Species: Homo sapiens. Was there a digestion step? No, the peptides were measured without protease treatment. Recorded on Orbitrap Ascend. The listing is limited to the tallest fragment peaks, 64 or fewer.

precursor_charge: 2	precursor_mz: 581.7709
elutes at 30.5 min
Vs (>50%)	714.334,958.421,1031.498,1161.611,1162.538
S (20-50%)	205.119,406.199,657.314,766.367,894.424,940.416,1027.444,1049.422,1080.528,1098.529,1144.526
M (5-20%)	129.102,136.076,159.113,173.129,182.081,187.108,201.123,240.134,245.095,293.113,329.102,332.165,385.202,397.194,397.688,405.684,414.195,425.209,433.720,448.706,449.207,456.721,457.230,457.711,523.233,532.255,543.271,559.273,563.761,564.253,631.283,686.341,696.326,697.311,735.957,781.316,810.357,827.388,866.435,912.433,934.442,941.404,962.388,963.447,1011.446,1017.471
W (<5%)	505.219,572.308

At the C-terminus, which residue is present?
Valine, i.e. V.

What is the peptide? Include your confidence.
1. MPRTGNGPM[+15.9949]SV: near certain, 98%

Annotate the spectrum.
* 187.108 = y2-H2O
* 205.119 = y2
* 245.095 = int(PM[+15.9949])
* 385.202 = b3
* 397.194 = b8-H2O++
* 397.688 = b8-NH3++
* 406.199 = b8++
* 449.207 = y4
* 523.233 = b10++
* 543.271 = b5
* 657.314 = b6
* 686.341 = a7
* 696.326 = b7-H2O
* 697.311 = b7-NH3
* 714.334 = b7
* 894.424 = b9-CH4SO
* 934.442 = y9
* 940.416 = b9-H2O
* 941.404 = b9-NH3
* 958.421 = b9
* 1027.444 = b10-H2O
* 1031.498 = y10
* 1162.538 = parent

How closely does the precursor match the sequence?
The calculated m/z equals 581.7708; accordingly, the error equals +0.2 ppm.

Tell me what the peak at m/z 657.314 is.
That peak, m/z 657.314, is b6: the first 6 residues (MPRTGN), charge 1+.